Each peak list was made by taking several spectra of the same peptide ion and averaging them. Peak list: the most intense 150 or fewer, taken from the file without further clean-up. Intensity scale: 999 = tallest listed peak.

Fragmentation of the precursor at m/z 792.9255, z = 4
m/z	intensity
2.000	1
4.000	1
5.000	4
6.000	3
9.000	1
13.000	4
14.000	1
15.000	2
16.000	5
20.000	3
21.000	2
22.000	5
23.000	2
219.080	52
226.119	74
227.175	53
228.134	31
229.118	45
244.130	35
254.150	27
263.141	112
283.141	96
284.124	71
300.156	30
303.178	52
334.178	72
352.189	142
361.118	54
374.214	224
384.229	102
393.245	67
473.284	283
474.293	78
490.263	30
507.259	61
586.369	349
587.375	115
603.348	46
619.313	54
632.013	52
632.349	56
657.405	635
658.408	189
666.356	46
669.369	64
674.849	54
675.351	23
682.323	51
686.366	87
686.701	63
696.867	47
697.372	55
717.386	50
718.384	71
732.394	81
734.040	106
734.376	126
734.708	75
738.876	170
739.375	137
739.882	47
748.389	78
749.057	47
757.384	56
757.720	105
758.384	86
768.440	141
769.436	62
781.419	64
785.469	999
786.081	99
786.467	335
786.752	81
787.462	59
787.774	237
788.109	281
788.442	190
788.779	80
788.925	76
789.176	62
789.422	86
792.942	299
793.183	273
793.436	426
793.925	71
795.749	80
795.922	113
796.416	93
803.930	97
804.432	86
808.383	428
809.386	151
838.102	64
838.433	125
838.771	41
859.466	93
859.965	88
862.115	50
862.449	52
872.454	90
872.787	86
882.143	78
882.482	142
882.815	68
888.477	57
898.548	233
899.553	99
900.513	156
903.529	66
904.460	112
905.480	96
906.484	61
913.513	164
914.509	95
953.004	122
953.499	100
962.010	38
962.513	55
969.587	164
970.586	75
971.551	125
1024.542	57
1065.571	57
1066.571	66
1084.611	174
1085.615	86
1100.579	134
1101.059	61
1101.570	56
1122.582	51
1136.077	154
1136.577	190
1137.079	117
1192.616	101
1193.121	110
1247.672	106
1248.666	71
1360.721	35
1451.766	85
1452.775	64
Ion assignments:
ion	m/z
y2	303.178
y3	374.214
y4	473.284
y5	586.369
y6	657.405
y7	785.469
y8	898.548
y9	969.587
y10	1084.611
y11	1247.672
y13	1451.766
y21^3	787.774
y24^3	882.143
b5^2	263.141
b8	808.383
b13^2	674.849
b14^2	738.876
b16^2	859.466
b20^3	734.040
b21^2	1136.077
b21^3	757.720
b22^2	1192.616
b23^3	838.102
y7-NH3	768.440
y13-H2O^2	717.386
b5-H2O	507.259
b18-NH3^2	953.004
a3	254.150
int. DK	244.130
int. PAD	284.124
int. DAI	300.156
int. AIQA	384.229
y4 iso1	474.293
y5 iso1	587.375
y6 iso1	658.408
b13^2 iso1	675.351
b20^3 iso1	734.376
b20^3 iso2	734.708
b14^2 iso1	739.375
b14^2 iso2	739.882
y7-NH3 iso1	769.436
y7 iso1	786.467
y7 iso2	787.462
y21^3 iso1	788.109
y21^3 iso2	788.442
y21^3 iso3	788.779
b8 iso1	809.386
b23^3 iso1	838.433
b23^3 iso2	838.771
b16^2 iso1	859.965
y24^3 iso1	882.482
y24^3 iso2	882.815
y8 iso1	899.553
b18-NH3^2 iso1	953.499
y9 iso1	970.586
y10 iso1	1085.615
b21^2 iso1	1136.577
b21^2 iso2	1137.079
b22^2 iso1	1193.121
y11 iso1	1248.666
y13 iso1	1452.775
Peptide: Q[-17.0265]LGDKPADVRDVAQLKGFYDAIQALVAQR - almost certain, 99%
Mods: cyclisation to pyroglutamate on Q1 | Bonds covered: 15 of 28 | From protein: Phosphoribosylformylglycinamidine synthase (purL, P15254) | Species: Escherichia coli | Order not shown by the fragments: Q1-K5, P6-D8, V9-A13, L15-K16, G17-F18, Q28-R29

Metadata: Species: Escherichia coli. These are HCD spectra.